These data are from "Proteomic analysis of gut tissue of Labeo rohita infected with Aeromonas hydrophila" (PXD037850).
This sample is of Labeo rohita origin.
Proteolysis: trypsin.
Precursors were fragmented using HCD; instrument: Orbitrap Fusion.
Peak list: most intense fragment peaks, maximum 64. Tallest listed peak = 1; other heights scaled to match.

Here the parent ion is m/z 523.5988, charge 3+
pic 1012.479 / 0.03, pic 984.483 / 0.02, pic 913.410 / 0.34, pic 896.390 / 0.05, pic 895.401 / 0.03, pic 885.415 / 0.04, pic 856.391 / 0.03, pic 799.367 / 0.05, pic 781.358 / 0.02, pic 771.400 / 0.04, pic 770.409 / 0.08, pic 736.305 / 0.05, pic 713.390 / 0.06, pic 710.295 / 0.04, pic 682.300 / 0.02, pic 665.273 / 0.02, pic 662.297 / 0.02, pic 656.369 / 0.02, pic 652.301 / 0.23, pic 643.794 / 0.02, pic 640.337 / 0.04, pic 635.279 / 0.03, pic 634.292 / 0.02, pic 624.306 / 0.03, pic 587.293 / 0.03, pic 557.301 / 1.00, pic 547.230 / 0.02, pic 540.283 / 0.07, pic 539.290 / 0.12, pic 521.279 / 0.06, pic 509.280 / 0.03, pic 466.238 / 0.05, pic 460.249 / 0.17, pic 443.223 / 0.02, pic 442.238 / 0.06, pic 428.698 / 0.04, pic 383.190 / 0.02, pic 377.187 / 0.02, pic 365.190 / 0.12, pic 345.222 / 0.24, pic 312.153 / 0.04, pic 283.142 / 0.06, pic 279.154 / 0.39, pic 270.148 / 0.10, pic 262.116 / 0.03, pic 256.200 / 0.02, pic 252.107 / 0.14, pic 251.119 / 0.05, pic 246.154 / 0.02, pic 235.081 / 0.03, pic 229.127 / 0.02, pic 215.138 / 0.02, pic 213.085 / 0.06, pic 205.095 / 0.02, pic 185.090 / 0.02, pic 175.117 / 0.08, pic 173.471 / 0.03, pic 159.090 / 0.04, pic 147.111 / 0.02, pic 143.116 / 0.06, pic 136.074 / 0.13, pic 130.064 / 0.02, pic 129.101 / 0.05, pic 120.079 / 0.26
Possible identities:
#1 NHLTGEFGGVPDVAR (prob. 99%)
Calculated monoisotopic mass: 1567.7743 Da
Intensity explained: 82%
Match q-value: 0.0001
Stretches of unproven order: N1-H2, G5-E6
Peak identities: 120.079: imm(F), 175.117: y1, 185.090: int. PD-CO, 205.095: int. FG, 213.085: int. PD, 215.138: int. LT, 229.127: y2-NH3, 235.081: b2-NH3, 246.154: y2, 252.107: b2, 262.116: int. FGG, 270.148: y5-H2O^2, 279.154: y5^2, 312.153: int. VPD, 345.222: y3, 365.190: b3, 383.190: int. PDVA, 428.698: b8^2, 442.238: y4-H2O, 443.223: y4-NH3, 460.249: y4, 466.238: b4, 539.290: y5-H2O, 557.301: y5, 624.306: a6, 634.292: b6-H2O, 635.279: b6-NH3, 652.301: b6, 656.369: y6, 713.390: y7, 770.409: y8, 781.358: b7-H2O, 799.367: b7, 856.391: b8, 885.415: a9, 895.401: b9-H2O, 896.390: b9-NH3, 913.410: b9, 984.483: a10, 1012.479: b10